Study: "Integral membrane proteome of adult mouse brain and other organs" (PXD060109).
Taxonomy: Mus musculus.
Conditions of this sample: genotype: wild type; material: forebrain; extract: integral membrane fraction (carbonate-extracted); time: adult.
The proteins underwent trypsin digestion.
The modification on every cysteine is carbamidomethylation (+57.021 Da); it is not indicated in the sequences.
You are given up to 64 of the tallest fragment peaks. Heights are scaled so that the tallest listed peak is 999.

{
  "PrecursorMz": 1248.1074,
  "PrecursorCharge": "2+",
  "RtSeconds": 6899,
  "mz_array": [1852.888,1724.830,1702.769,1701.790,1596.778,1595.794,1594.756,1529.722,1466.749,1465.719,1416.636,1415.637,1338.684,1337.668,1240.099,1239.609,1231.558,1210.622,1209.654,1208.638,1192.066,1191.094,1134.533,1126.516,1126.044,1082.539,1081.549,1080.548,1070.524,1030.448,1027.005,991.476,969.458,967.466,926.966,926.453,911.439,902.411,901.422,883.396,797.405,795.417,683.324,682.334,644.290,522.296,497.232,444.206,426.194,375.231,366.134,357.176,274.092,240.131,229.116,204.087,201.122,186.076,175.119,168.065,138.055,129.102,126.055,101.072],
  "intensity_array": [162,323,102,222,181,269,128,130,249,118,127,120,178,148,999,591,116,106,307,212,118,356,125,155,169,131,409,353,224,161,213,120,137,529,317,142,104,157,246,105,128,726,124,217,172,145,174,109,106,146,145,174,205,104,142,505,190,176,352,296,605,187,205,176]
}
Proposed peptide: DLQSAEKEEQEKLGDICFSLR, probability 99%
Precursor error: -0.3 ppm | Explained intensity: 43% | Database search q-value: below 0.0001 | Protein: Synaptotagmin-1 (Syt1, P46096)
Peak assignments: immonium Q (101.072), y1 (175.119), a2 (201.122), b2 (229.116), b3 (357.176), y3 (375.231), b4-H2O (426.194), b4 (444.206), b5-H2O (497.232), y4 (522.296), b6 (644.290), y5 (682.334), y6 (795.417), b8-H2O (883.396), b8 (901.422), y15++ (926.453), y8 (967.466), b9 (1030.448), y9 (1080.548), y9 isotope (1081.549), y10 (1208.638), precursor-NH3++ (1239.609), y11 (1337.668), b12 (1415.637), b12 isotope (1416.636), y12 (1465.719), y13 (1594.756)